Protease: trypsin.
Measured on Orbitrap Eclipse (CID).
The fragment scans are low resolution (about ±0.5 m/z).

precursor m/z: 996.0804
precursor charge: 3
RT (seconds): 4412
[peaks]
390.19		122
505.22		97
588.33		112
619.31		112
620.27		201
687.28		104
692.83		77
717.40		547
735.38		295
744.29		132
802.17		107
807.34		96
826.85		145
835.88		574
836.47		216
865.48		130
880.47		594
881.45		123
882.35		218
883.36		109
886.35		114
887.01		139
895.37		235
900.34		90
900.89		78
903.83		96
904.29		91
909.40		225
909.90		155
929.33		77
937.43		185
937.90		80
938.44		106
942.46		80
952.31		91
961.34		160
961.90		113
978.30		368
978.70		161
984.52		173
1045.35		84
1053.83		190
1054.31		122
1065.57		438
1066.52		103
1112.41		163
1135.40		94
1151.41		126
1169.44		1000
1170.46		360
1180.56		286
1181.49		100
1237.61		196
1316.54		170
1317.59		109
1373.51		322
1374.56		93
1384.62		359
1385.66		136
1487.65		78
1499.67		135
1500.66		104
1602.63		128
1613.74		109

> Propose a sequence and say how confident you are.
[TMTpro]-GPEEYGQDGFDNGFGDDFDDDGSAR, high, 99%

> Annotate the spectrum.
390.19 [y4], 505.22 [y5], 588.33 [b3], 620.27 [y6], 687.28 [y13++], 692.83 [b10++], 717.40 [b4], 735.38 [y7], 744.29 [y14++], 802.17 [y15++], 807.34 [b12++], 826.85 [b13-H2O++], 835.88 [b13++], 880.47 [b5], 881.45 [b5 13C], 882.35 [y8], 883.36 [y8 13C], 903.83 [y17++], 909.40 [b14++], 937.43 [b6], 937.90 [b15++], 961.34 [y18++], 1053.83 [y20++], 1065.57 [b7], 1066.52 [b7 13C], 1112.41 [y10], 1135.40 [y21++], 1151.41 [y11-H2O], 1169.44 [y11], 1170.46 [y11 13C], 1180.56 [b8], 1181.49 [b8 13C], 1237.61 [b9], 1316.54 [y12], 1317.59 [y12 13C], 1373.51 [y13], 1374.56 [y13 13C], 1384.62 [b10], 1385.66 [b10 13C], 1487.65 [y14], 1499.67 [b11], 1500.66 [b11 13C], 1602.63 [y15], 1613.74 [b12]

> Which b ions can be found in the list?
b3, b4, b5, b6, b7, b8, b9, b10, b11, b12, b13, b14 and b15.

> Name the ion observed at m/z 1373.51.
The peak at m/z 1373.51 comes from y13, that is, the last 13 residues (GFGDDFDDDGSAR), charge 1+.